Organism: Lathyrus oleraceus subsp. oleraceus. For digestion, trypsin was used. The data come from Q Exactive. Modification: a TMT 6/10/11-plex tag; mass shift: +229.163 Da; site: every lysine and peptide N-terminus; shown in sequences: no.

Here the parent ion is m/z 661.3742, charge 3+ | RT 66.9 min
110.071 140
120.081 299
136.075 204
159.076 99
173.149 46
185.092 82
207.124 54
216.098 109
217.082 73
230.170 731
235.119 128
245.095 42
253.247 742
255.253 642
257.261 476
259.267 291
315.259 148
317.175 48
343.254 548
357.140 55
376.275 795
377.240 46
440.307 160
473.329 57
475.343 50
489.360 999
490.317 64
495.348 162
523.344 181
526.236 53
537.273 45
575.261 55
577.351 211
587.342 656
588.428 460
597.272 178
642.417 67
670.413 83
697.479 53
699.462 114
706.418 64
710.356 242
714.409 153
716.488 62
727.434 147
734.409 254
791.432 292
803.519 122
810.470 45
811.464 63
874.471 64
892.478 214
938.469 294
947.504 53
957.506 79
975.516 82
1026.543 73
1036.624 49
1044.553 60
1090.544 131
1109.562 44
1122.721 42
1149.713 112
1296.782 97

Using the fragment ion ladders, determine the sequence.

The precursor at m/z 661.3742, charge 3+, has a neutral mass of 1981.101 Da.

Start at 19.018 (water plus a proton) and follow the y series from the C-terminus:
y1 376.275: +357.257 = K(+229.16)
y2 489.360: +113.085 = L/I
y3 588.428: +99.068 = V
y4 716.488: +128.060 = Q
y5 803.519: +87.031 = S
Spacing between the final y ion and MH+: 1178.59 = an unresolved gap

The b-ion series, read from the N-terminus, with a start of 1.007 (one proton):
b1 343.254: +342.247 = L/I with the terminal +229.16
b2 440.307: +97.053 = P
b3 587.342: +147.035 = M(+15.99)
b4 734.409: +147.067 = F
b5 791.432: +57.023 = G
b6 892.478: +101.046 = T

Given the precursor mass, the b ion at 892.478 and the y ion at 803.519 break bonds that are 287.12 apart: a gap that could be T + W

What the steps support is LPM(ox)FGT{287.12}SQVLK; they leave the rest open. L is written for L/I.

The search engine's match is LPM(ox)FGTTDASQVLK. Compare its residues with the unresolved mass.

The gap of 287.12 is TDA, calculated 287.112.
The whole peptide comes to 1981.096 Da, against 1981.101 measured.

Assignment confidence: secure
Assignments:
y(2) 489.360
y(1) 376.275
tag ion 230.170
b(3) 587.342
b(1) 343.254
y(3) 588.428
imm. F 120.081
b(5) 791.432
b(4) 734.409
b(6) 892.478
b(3)-CH4SO 523.344
b(2) 440.307
a(1) 315.259
b(5)-CH4SO 727.434
b(8)-H2O 1090.544
y(5) 803.519
y(4)-NH3 699.462
SQ internal 216.098
GT internal 159.076
b(4)-CH4SO 670.413
b(7)-H2O 975.516
TD internal 217.082
b(6)-H2O 874.471
a(4) 706.418
y(4) 716.488
b(8)-CH4SO 1044.553
PM(ox) internal 245.095